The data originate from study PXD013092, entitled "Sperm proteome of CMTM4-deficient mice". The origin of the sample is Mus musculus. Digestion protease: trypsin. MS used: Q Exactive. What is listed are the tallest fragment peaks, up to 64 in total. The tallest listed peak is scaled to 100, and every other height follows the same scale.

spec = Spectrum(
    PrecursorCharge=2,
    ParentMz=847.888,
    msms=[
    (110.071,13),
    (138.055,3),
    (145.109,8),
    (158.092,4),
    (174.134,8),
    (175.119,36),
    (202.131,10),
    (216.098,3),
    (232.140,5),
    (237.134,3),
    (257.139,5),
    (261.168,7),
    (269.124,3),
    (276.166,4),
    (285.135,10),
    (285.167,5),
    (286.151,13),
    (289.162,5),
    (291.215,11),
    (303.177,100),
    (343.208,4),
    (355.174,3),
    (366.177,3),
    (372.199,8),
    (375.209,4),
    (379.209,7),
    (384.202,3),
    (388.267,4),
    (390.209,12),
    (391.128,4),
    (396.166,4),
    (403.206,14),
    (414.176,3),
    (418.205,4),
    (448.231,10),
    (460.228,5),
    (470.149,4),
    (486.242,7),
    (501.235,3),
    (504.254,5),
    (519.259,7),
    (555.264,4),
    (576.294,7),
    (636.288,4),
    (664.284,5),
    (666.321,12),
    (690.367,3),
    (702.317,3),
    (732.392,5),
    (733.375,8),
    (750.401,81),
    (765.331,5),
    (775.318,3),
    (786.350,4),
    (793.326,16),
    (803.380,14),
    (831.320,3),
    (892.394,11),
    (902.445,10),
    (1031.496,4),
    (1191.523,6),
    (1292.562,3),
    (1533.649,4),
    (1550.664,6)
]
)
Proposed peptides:
  (itraq4)-GSNTC(cam)EVHFENTR	99%
Elemental formula: C66[13C]3H107N22[15N]O25S | Calculated monoisotopic mass: 1693.7600 Da | Protein match: Complex I assembly factor ACAD9, mitochondrial (Acad9, Q8JZN5) | Position in protein: 271-283 | Species: Mus musculus | Measured neutral mass: 1693.761 Da | Order not fixed by the main ion series: F9-E10
Fragment assignments: 110.07 immonium H, 145.11 cleaved tag, 158.09 y(1)-NH3, 174.13 a(1), 175.12 y(1), 202.13 b(1), 261.17 a(2), 276.17 y(2), 289.16 b(2), 366.18 internal EVH, 372.20 y(3)-H2O, 375.21 a(3), 384.20 internal VHF, 390.21 y(3), 391.13 internal TC(cam)E, 396.17 internal HFE-H2O, 403.21 b(3), 414.18 internal HFE, 486.24 b(4)-H2O, 504.25 b(4), 636.29 a(5), 664.28 b(5), 666.32 y(5), 765.33 a(6), 775.32 b(6)-H2O, 786.35 y(6)-NH3, 793.33 b(6), 803.38 y(6), 892.39 b(7), 902.45 y(7), 1031.50 y(8), 1191.52 y(9), 1292.56 y(10)